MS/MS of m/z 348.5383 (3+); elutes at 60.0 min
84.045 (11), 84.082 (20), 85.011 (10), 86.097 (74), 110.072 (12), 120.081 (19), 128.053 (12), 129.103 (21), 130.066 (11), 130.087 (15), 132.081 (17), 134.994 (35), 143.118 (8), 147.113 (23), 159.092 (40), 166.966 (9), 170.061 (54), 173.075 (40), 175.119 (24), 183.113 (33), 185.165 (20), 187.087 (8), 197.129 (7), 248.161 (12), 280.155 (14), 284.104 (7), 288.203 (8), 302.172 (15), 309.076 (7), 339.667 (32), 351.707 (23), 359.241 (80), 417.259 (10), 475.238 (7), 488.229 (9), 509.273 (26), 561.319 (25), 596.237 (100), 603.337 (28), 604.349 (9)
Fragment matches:
147.113: y1+ +K
417.259: y3+ +NR
603.337: y4+ +W
302.172: y4++
351.707: y5++ +V
129.103: y1-H2O+
130.087: y1-NH3+
84.045: imm E-H2O
84.082: imm K-NH3
86.097: imm L/I
159.092: imm W
Peptide: EVIVWNRK, probability 0.98
PTMs: none
Molecular formula: C48H78N14O12
Theoretical neutral mass: 1042.5924 Da
Precursor mass error: +0.7 ppm
Share of listed intensity explained: 30%
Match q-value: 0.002
Protein: Golgi-resident adenosine 3',5'-bisphosphate 3'-phosphatase (Bpnt2, Q80V26)
Organism: Mus musculus
Order not fixed by the main ion series: E1-I3, N6-R7

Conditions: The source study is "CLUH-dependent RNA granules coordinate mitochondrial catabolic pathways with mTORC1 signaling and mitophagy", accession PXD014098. This one is from Mus musculus. Sample conditions: material: primary hepatocytes; genotype: liver-specific Cluh knockout. Proteolytic enzyme: trypsin. Instrument = Q Exactive; fragmentation = HCD.